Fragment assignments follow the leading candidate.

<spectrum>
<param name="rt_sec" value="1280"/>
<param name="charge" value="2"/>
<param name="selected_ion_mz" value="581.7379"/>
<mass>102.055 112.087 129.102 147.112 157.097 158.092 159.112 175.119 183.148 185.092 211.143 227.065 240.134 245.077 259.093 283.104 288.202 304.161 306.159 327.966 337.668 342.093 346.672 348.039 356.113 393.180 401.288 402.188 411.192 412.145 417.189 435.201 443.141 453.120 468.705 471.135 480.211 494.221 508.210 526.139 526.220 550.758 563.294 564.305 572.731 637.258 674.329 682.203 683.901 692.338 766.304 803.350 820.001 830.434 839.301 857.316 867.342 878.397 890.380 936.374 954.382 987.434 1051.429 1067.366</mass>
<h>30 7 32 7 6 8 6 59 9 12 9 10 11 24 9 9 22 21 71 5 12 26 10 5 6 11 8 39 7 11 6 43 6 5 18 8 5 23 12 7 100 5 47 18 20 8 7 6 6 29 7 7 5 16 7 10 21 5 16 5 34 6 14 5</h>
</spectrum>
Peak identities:
175.119 → y1
306.159 → y2
435.201 → y3
563.294 → y4
692.338 → y5
346.672 → y5^2
411.192 → y6^2
468.705 → y7^2
1051.429 → y8
526.220 → y8^2
227.065 → b2
342.093 → b3
471.135 → b4
857.316 → b7
158.092 → y1-NH3
417.189 → y3-H2O
674.329 → y5-H2O
337.668 → y5-H2O^2
402.188 → y6-H2O^2
453.120 → b4-H2O
839.301 → b7-H2O
443.141 → a4
572.731 → parent-H2O^2
245.077 → DE internal
259.093 → EE internal
102.055 → imm(E)
112.087 → imm(R-NH3)
Sequence: [-17.0265]-QDDEEKEMR
Confidence: 0.99
PTMs: cyclisation to pyroglutamate on the N-terminus
Chemical formula: C45H71N13O21S
Mass error: +0.4 ppm
Intensity explained: 61%
Bonds covered: 8 of 8
Taxon: Marchantia polymorpha
Neutral mass: 1161.461 Da
Order not shown by the fragments: none

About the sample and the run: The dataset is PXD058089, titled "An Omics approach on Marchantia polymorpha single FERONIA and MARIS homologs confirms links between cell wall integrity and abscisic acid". The biological material was derived from Marchantia polymorpha. Sample details: run type: fraction series; material: thallus with rhizoids; pooled conditions: Tak-1, Tak-2, Mpfer-1, Mpmri-1; extract: strong cation exchange fractionation; fraction: SCX fraction 5. Proteins were proteolysed with trypsin. The instrument in this experiment was Q Exactive Plus; ions were fragmented by HCD.